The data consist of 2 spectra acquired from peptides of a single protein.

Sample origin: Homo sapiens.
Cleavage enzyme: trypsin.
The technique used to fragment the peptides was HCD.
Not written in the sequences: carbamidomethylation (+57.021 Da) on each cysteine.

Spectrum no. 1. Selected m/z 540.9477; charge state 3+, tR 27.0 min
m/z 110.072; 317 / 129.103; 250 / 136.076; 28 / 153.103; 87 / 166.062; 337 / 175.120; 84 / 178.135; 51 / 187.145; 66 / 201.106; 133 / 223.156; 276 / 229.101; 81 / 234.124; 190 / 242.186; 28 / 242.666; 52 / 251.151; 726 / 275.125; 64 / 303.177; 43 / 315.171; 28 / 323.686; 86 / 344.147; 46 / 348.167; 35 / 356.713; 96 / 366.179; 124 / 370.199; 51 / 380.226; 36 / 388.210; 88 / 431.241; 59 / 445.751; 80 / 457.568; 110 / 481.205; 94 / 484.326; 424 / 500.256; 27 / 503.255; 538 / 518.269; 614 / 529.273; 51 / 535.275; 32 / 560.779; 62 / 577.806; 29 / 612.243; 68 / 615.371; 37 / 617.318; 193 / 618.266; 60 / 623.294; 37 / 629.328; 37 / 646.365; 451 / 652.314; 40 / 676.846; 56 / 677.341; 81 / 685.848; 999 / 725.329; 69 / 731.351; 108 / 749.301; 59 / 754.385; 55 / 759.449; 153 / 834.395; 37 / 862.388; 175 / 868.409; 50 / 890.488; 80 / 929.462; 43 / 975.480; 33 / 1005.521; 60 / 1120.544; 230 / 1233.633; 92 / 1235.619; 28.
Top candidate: IHHLDDMLKSQQR
Probability: 0.99
Identified fragments:
mz,ion
110.072,immonium H
175.120,y1
223.156,a2
242.186,internal LK
251.151,b2
275.125,internal HH
303.177,y2
315.171,y5-NH3²⁺
323.686,y5²⁺
344.147,internal LDD
366.179,b6²⁺
370.199,b3-H2O
380.226,y6²⁺
388.210,b3
431.241,y3
445.751,y7²⁺
457.568,y11³⁺
481.205,internal HLDD
500.256,y4-H2O
503.255,y8²⁺
518.269,y4
535.275,prec-NH3³⁺
560.779,y9²⁺
617.318,y10²⁺
629.328,y5-NH3
646.365,y5
676.846,y11-H2O²⁺
677.341,y11-NH3²⁺
685.848,y11²⁺
731.351,b6
754.385,y12²⁺
759.449,y6
834.395,a7
862.388,b7
890.488,y7
975.480,b8
1005.521,y8
1120.544,y9
1233.633,y10

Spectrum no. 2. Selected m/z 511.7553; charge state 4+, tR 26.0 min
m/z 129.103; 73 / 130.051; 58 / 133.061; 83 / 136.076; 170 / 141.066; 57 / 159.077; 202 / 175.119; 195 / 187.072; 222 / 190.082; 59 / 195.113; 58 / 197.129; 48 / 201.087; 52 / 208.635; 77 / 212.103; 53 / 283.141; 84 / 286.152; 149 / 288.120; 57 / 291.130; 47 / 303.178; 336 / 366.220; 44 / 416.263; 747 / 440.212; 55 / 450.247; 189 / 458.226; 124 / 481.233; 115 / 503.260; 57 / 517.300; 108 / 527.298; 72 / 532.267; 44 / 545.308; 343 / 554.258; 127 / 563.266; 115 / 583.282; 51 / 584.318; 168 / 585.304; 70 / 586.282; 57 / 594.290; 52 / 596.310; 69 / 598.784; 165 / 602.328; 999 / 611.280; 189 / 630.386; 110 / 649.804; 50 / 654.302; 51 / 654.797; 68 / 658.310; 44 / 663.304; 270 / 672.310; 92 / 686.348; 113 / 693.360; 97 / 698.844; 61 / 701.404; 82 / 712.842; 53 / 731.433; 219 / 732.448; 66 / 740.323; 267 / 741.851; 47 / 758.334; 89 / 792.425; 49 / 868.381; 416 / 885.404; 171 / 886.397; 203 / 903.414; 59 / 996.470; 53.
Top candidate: EEDRVEQKEAEVGELQR
Probability: 0.99
Identified fragments:
mz,ion
159.077,internal GE-CO
175.119,y1
187.072,internal GE
201.087,internal EA
208.635,y3²⁺
286.152,y2-NH3
303.178,y2
416.263,y3
458.226,internal KEAE
527.298,y4-H2O
545.308,y4
563.266,b9-H2O²⁺
584.318,y5-H2O
585.304,y5-NH3
598.784,b10-H2O²⁺
602.328,y5
611.280,b5-H2O
663.304,b11-H2O²⁺
672.310,b11²⁺
712.842,b12-H2O²⁺
740.323,b6-H2O
758.334,b6
868.381,b7-H2O
886.397,b7
996.470,b8-H2O

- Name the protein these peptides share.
  Tuftelin (TUFT1, Q9NNX1).

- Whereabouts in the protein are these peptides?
  EEDRVEQKEAEVGELQR (218-234), IHHLDDMLKSQQR (288-300).

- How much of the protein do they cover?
  30/390 residues (8%).